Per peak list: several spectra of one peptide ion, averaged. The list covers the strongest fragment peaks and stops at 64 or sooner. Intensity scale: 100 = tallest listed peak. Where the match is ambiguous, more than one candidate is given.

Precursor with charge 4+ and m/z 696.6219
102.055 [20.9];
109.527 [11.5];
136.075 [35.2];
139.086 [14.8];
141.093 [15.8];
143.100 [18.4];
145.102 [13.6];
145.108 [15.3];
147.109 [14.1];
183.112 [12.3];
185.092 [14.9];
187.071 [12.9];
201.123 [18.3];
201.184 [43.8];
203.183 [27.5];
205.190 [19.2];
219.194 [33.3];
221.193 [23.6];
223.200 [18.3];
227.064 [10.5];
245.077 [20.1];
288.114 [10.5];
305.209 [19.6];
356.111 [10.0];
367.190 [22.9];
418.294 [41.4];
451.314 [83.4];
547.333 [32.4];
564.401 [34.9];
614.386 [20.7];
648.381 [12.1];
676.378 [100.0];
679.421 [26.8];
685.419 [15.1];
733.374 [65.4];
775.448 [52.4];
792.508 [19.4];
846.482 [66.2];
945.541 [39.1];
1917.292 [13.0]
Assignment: [+304.2054]-LEEVAVTTGEEDEDAVLDLK[+304.2054] (0.99)
Modified residues: an iTRAQ 8-plex tag on the N-terminus and an iTRAQ 8-plex tag on K20 | Elemental formula: C106[13C]14H199N27[15N]2O45 | Monoisotopic mass: 2782.4585 Da | Explained intensity: 58% | Bond coverage: 10 of 19 | Order taken from the database: T7-V16
Peak assignments: 451.314 is y1 +K[+304.2054]; 564.401 is y2 +L; 679.421 is y3 +D; 792.508 is y4 +L; 418.294 is b1 +[+304.2054]-L; 547.333 is b2 +E; 676.378 is b3 +E; 775.448 is b4 +V; 846.482 is b5 +A; 945.541 is b6 +V; 648.381 is a3; 183.112 is int. VT-H2O; 187.071 is int. GE; 201.123 is int. VT; 227.064 is int. ED-H2O; 245.077 is int. ED; 288.114 is int. TGE; 102.055 is imm(E); 305.209 is whole tag

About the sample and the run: The origin of the sample is Arabidopsis thaliana. The peptide ions were fragmented by HCD.